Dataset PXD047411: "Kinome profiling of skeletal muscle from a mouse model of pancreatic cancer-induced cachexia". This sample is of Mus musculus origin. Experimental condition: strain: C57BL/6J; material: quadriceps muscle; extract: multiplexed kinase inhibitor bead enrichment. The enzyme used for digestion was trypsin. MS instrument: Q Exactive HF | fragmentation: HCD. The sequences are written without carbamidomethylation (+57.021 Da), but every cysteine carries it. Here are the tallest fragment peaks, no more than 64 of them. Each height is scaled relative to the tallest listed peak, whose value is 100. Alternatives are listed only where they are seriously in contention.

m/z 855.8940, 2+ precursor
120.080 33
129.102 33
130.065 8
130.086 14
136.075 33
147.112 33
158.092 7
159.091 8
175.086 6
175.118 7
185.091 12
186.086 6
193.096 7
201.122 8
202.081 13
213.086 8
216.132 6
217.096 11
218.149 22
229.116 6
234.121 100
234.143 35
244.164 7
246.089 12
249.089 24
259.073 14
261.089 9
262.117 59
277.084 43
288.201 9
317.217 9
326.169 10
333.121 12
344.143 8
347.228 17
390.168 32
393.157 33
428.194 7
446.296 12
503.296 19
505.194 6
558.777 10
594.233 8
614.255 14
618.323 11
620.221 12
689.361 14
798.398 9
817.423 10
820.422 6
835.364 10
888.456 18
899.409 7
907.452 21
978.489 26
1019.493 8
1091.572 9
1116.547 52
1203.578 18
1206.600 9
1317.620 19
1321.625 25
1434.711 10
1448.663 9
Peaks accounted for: y1-H2O = 129.102 | y1-NH3 = 130.086 | y1 = 147.112 | b2-CH4SO = 213.086 | y2-H2O = 216.132 | y2 = 234.143 | a2 = 249.089 | b2-H2O = 259.073 | b2 = 277.084 | b3-CH4SO = 326.169 | int. SNM = 333.121 | int. IDD = 344.143 | y3 = 347.228 | b3 = 390.168 | y4 = 446.296 | b4 = 505.194 | b5 = 620.221 | y7 = 820.422 | y8 = 907.452 | y9 = 978.489 | y10 = 1091.572 | y11 = 1206.600 | y12 = 1321.625 | y13 = 1434.711
Best hit: M(ox)EIDDLASNMEVISK, 0.99
Formula: C70H119N17O28S2 | Theoretical neutral mass: 1709.7852 Da | Precursor error: -6.9 ppm | Bond coverage: 11 of 14 | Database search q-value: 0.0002 | Protein match: Myosin-1 (Myh1, Q5SX40) | Location: 1233-1247 | Taxon: Mus musculus | Stretches of unproven order: M1-E2, N9-E11